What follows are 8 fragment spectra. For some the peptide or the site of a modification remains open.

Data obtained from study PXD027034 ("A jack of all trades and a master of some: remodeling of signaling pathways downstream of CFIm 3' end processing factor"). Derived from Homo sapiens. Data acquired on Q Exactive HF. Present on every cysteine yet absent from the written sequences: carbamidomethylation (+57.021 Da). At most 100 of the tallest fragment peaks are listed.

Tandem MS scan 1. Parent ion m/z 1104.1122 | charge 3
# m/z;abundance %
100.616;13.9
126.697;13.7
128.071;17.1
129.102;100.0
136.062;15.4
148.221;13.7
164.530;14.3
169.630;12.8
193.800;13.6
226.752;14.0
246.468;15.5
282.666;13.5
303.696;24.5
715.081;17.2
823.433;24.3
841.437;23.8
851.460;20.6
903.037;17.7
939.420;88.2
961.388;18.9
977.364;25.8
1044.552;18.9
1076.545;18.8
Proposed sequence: unidentified

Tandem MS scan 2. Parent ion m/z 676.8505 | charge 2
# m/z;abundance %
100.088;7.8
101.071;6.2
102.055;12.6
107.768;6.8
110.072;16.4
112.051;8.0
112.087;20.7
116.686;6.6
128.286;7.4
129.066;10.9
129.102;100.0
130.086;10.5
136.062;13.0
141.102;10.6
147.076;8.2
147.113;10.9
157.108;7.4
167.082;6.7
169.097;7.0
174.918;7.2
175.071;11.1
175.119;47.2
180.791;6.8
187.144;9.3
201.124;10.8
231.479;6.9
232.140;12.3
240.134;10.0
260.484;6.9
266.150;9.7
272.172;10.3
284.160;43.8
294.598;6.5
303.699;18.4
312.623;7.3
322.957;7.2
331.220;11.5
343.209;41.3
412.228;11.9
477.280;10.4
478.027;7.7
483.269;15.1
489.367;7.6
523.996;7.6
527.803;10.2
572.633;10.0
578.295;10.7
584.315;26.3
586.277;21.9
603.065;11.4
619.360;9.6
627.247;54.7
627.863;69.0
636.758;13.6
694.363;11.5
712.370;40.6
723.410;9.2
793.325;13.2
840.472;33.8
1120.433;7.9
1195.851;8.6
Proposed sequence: VTTIKQTAS(+79.97)PAR
P(correct): 99%
Next best: none in contention
Modifications: phosphorylation on S9
Molecular formula: C54H98N17O21P
Bond coverage: 3 of 11
What each peak is: 101.071 -> imm(Q), 112.087 -> imm(R-17), 157.108 -> y1-18, 175.119 -> y1, 201.124 -> b2, 284.160 -> b3-18, 343.209 -> y3, 412.228 -> y4-98, 477.280 -> y9-98^2+, 483.269 -> y5-98, 527.803 -> y10-98^2+, 584.315 -> y6-98, 627.863 -> parent-98^2+, 712.370 -> y7-98, 793.325 -> y7-17, 840.472 -> y8-98

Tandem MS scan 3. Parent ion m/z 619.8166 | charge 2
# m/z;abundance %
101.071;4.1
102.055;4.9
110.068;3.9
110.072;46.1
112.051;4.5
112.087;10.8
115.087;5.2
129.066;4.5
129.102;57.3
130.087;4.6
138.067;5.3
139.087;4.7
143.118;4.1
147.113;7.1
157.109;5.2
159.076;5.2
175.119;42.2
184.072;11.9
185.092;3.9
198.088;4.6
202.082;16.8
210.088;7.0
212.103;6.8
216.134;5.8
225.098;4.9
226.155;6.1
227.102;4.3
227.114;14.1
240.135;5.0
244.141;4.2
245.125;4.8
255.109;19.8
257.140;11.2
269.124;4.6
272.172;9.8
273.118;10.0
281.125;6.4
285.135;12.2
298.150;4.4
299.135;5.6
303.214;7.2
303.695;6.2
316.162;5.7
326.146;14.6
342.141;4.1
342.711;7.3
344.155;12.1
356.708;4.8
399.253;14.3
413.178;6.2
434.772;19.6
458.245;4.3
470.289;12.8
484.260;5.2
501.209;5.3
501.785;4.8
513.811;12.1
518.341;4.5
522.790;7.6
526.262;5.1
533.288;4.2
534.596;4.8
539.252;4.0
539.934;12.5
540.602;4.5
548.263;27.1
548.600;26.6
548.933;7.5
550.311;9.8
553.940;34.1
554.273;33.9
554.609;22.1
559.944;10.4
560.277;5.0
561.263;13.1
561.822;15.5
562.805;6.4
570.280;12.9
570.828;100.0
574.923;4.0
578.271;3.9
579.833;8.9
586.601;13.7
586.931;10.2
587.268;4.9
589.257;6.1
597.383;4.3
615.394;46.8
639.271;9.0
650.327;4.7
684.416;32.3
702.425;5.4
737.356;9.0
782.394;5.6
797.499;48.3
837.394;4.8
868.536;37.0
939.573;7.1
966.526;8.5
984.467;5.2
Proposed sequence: NS(+79.97)ALKQDVKR
P(correct): 99%
Next best: none in contention
Modifications: phosphorylation on S2
Molecular formula: C48H88N17O19P
Bond coverage: 3 of 9
What each peak is: 101.071 -> imm(Q), 112.087 -> imm(R-17), 157.109 -> y1-18, 175.119 -> y1, 184.072 -> b2-98, 255.109 -> b3-98, 303.214 -> y2, 434.772 -> y7-18^2+, 470.289 -> y8-18^2+, 513.811 -> y9-98^2+, 554.273 -> y9-17^2+, 562.805 -> y9^2+, 570.828 -> parent-98^2+, 868.536 -> y7-18, 939.573 -> y8-18, 966.526 -> b9-98

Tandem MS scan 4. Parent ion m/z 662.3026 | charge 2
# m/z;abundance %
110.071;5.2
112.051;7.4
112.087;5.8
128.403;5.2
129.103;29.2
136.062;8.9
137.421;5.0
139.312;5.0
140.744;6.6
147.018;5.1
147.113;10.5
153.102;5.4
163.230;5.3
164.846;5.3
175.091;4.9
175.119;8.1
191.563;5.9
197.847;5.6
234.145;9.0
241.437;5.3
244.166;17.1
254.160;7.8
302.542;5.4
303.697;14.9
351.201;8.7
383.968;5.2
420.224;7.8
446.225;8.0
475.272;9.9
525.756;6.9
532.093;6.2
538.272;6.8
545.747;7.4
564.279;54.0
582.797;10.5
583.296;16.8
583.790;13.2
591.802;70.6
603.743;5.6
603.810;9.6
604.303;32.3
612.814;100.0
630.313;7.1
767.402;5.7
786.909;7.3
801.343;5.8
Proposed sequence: no peptide assigned

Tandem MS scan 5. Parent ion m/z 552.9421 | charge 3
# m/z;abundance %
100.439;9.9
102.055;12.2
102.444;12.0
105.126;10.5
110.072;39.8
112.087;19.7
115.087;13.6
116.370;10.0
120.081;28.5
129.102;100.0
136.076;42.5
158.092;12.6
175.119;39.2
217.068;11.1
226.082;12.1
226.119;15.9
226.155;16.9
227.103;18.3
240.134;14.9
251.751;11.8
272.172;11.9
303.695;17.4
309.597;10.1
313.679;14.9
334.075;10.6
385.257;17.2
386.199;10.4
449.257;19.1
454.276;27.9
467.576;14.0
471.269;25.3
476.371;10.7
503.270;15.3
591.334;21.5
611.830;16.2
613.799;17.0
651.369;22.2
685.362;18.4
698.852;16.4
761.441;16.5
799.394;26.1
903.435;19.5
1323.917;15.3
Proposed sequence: no peptide assigned

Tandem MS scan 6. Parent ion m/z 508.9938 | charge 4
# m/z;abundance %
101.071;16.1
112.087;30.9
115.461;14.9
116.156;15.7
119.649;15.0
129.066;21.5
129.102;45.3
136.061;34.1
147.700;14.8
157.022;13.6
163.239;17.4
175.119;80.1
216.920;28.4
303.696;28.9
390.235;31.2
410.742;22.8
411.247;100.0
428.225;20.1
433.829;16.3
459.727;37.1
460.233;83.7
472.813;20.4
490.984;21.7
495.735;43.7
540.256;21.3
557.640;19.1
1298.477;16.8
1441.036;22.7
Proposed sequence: none found

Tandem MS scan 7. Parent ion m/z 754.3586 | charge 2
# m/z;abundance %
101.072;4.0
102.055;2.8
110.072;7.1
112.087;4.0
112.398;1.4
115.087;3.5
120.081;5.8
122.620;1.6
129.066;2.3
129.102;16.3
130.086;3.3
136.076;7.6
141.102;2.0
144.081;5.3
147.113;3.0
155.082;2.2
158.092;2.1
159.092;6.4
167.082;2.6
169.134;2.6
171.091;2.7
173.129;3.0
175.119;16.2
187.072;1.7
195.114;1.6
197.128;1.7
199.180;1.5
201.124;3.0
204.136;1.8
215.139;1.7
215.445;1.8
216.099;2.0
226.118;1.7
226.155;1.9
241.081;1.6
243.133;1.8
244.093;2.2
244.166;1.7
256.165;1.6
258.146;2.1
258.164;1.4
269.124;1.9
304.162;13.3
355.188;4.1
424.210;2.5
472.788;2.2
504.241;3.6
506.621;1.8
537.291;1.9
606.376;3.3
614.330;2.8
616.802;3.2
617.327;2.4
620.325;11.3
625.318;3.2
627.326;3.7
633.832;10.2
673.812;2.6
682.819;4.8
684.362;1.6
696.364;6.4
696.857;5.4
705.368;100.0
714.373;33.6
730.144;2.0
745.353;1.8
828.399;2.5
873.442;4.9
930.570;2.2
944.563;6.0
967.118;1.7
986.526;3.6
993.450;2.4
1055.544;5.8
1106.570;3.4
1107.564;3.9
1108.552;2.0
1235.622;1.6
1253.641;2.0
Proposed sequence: not identified

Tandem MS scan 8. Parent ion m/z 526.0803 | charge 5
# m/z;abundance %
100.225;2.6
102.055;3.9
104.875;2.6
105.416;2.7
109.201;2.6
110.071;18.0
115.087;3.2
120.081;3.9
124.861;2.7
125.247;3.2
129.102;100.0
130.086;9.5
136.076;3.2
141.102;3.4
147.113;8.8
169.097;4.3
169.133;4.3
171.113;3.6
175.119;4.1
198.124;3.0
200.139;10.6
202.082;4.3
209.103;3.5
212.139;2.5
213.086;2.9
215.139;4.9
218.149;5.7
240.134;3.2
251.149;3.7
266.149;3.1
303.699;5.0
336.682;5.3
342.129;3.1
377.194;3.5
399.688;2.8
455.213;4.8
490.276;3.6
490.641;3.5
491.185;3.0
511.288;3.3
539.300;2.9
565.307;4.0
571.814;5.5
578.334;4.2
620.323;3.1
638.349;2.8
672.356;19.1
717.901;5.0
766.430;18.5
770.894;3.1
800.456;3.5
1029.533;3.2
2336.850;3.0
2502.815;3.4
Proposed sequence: no confident match